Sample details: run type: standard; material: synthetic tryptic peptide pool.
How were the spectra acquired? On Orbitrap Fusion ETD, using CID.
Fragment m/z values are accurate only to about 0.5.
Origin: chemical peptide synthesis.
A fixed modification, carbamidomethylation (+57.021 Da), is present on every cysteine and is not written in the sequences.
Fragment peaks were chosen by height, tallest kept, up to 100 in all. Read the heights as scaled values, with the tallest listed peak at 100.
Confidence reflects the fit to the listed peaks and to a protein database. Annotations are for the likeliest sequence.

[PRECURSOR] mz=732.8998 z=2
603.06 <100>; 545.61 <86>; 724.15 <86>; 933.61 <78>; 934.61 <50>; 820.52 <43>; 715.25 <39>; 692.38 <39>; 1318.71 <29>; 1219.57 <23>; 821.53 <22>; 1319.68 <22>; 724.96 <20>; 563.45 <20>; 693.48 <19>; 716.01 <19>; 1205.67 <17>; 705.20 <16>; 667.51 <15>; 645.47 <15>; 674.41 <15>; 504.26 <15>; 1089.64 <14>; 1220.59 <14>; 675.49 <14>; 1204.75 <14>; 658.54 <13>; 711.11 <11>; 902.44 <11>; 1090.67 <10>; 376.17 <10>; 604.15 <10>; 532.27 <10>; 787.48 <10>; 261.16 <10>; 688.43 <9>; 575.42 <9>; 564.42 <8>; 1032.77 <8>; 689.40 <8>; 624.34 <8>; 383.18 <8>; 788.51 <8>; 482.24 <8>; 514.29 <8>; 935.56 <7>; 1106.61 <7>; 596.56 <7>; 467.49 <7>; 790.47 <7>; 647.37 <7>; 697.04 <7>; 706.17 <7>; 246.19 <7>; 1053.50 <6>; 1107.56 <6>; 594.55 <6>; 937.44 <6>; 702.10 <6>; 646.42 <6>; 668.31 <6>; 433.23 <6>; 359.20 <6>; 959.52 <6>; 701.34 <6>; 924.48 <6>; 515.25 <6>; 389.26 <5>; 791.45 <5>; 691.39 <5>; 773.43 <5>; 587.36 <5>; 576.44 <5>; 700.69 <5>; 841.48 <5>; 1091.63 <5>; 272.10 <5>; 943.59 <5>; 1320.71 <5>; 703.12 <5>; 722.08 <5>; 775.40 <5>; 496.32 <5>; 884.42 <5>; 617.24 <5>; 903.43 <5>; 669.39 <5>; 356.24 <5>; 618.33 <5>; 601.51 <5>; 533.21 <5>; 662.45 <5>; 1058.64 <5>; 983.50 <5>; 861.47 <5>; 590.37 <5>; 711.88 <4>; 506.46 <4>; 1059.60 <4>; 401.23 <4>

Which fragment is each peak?
246.19 [y2] | 359.20 [y3] | 506.46 [y4] | 563.45 [y5] | 692.38 [y6] | 820.52 [y7] | 933.61 [y8] | 1032.77 [y9] | 1089.64 [y10] | 545.61 [y10(2+)] | 1204.75 [y11] | 603.06 [y11(2+)] | 667.51 [y12(2+)] | 261.16 [b2] | 376.17 [b3] | 433.23 [b4] | 532.27 [b5] | 773.43 [b7] | 902.44 [b8] | 959.52 [b9] | 1106.61 [b10] | 1219.57 [b11] | 1318.71 [b12] | 674.41 [y6-H2O] | 658.54 [y12-H2O(2+)] | 514.29 [b5-H2O] | 884.42 [b8-H2O] | 504.26 [a5] | 724.15 [p-H2O(2+)] | 564.42 [y5+i] | 693.48 [y6+i] | 821.53 [y7+i] | 903.43 [b8+i] | 934.61 [y8+i] | 1090.67 [y10+i] | 1107.56 [b10+i] | 1220.59 [b11+i] | 1319.68 [b12+i]

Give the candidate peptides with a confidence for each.
MEDGVLKEGFLVK (0.99)

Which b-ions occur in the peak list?
b2, b3, b4, b5, b7, b8, b9, b10, b11 and b12.

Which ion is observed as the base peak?
m/z 603.06, ion y11(2+), the last 11 residues (DGVLKEGFLVK), charge 2+.

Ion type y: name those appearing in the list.
y2, y3, y4, y5, y6, y7, y8, y9, y10, y11 and y12.

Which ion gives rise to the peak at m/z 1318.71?
That peak, m/z 1318.71, is b12: the first 12 residues (MEDGVLKEGFLV), charge 1+.